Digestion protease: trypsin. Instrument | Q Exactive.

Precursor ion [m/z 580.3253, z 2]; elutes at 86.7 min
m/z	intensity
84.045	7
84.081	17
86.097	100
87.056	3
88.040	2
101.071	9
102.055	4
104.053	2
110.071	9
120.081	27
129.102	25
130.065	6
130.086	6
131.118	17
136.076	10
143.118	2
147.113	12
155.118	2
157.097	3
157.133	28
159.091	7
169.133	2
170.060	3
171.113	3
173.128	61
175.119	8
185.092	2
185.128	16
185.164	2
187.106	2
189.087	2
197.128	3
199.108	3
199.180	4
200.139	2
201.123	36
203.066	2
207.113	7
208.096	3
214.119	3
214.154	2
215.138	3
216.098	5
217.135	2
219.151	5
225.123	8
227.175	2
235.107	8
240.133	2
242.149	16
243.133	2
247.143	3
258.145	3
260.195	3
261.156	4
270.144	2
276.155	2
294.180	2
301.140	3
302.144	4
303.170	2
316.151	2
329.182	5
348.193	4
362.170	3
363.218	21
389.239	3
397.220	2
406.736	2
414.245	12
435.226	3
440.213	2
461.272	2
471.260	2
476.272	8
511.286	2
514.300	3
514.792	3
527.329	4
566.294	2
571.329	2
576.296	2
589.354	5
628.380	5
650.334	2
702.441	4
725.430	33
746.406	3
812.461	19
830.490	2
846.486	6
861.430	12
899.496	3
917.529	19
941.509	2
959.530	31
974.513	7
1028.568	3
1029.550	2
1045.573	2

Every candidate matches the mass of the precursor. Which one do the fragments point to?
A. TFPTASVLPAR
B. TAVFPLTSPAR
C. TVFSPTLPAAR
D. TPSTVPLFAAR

Select C (TVFSPTLPAAR). Matches (b and y ions) = 1 for A, 1 for B, 13 for C and 2 for D.

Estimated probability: 99%
Explained peaks:
86.10  immonium L/I
120.08  immonium F
157.10  internal-SP-CO
171.11  internal-PT-CO
173.13  a2
175.12  y1
185.09  internal-SP
197.13  internal-TL-H2O
199.11  internal-PT
201.12  b2
207.11  internal-FS-CO
215.14  internal-TL
219.15  internal-VF-CO
235.11  internal-FS
240.13  internal-PAA
247.14  internal-VF
348.19  b3
363.22  y7^2
397.22  y4-NH3
406.74  y8^2
414.25  y4
435.23  b4
471.26  y9-H2O^2
527.33  y5
628.38  y6
725.43  y7
746.41  b7
812.46  y8
959.53  y9